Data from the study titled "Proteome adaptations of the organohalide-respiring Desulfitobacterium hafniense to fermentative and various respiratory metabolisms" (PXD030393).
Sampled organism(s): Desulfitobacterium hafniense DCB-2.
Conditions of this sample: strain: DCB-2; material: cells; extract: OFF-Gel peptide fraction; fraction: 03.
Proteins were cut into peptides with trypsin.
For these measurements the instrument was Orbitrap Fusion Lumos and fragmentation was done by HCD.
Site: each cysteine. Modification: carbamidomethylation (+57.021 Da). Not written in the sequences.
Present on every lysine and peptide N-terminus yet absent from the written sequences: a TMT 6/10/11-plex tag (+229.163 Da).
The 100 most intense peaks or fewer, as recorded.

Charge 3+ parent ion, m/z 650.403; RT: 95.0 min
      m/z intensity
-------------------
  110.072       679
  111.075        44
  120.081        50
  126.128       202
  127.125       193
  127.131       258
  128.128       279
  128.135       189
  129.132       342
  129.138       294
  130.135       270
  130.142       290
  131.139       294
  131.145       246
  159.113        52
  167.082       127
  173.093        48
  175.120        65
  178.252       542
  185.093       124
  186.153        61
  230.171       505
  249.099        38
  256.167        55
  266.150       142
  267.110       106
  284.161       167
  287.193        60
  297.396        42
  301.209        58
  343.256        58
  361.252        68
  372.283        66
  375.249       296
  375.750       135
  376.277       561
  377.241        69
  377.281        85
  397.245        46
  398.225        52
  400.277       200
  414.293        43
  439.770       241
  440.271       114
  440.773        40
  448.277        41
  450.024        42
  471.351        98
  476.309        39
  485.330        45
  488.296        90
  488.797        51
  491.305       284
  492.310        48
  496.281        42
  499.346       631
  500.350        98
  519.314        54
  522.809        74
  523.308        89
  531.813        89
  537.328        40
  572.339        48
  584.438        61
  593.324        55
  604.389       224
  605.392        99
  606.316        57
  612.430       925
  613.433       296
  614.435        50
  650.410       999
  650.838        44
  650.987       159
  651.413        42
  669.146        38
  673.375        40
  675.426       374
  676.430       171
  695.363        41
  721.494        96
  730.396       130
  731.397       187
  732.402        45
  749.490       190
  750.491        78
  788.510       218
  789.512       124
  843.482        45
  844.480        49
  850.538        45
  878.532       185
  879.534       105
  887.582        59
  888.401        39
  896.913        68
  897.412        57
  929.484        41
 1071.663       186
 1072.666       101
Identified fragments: 110.072 immonium H | 111.075 immonium H iso1 | 126.128 reporter | 127.125 reporter | 127.131 reporter | 128.128 reporter | 128.135 reporter | 129.132 reporter | 129.138 reporter | 130.135 reporter | 130.142 reporter | 131.139 reporter | 131.145 reporter | 167.082 int. PS-18 | 185.093 int. PS | 230.171 tag ion | 249.099 int. HE-18 | 266.150 int. PSV-18 | 267.110 int. HE | 284.161 int. PSV | 287.193 b1 | 372.283 a2 | 375.249 b5^2 | 375.750 b5^2 iso1 | 376.277 y1 | 377.281 y1 iso1 | 397.245 int. PSVL | 400.277 b2 | 439.770 b6^2 | 440.271 b6^2 iso1 | 440.773 b6^2 iso2 | 471.351 a3 | 488.296 b7^2 | 488.797 b7^2 iso1 | 491.305 y2 | 492.310 y2 iso1 | 499.346 b3 | 500.350 b3 iso1 | 522.809 b8-18^2 | 523.308 b8-18^2 iso1 | 531.813 b8^2 | 572.339 b9-18^2 | 584.438 a4 | 604.389 y3 | 605.392 y3 iso1 | 612.430 b4 | 613.433 b4 iso1 | 614.435 b4 iso2 | 675.426 y4 | 676.430 y4 iso1 | 721.494 a5 | 749.490 b5 | 750.491 b5 iso1 | 788.510 y5 | 789.512 y5 iso1 | 850.538 a6 | 878.532 b6 | 879.534 b6 iso1 | 887.582 y6 | 1071.663 y8 | 1072.666 y8 iso1
Leading candidate: GIVLHEPSVLAIDK
Estimated confidence: near certain, 99%
Chemical formula: C84[13C]8H155N19[15N]2O24
Bond coverage: 13 of 13
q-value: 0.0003
Taxon: Desulfitobacterium hafniense
Neutral mass: 1948.187 Da
Stretches of unproven order: none